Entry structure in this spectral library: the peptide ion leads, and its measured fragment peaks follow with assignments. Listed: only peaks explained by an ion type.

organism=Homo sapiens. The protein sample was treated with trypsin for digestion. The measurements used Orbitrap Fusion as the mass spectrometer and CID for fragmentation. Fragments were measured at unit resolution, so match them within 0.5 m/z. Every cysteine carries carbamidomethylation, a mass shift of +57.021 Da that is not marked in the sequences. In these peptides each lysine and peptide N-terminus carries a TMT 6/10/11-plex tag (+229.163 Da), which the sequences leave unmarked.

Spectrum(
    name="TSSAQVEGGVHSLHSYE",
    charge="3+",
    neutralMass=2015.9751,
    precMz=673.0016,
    peak_list=[(505.4,20,"b3+"),(523.9,17,"b9++"),(534.1,13,"y15+++ or y10-H2O++"),(543.3,26,"y10++"),(569.8,98,"b15+++"),(624.2,64,"b16+++"),(648.3,19,"y5+"),(657.6,45,"y12++"),(685.4,28,"b12++"),(741.9,43,"b13++"),(803.3,24,"b6+"),(810.5,100,"b14++"),(854.1,59,"b15++"),(872.2,32,"y7+"),(873.2,16,"y7+ isotope"),(932.4,30,"b7+")]
)
Probability correct: 0.99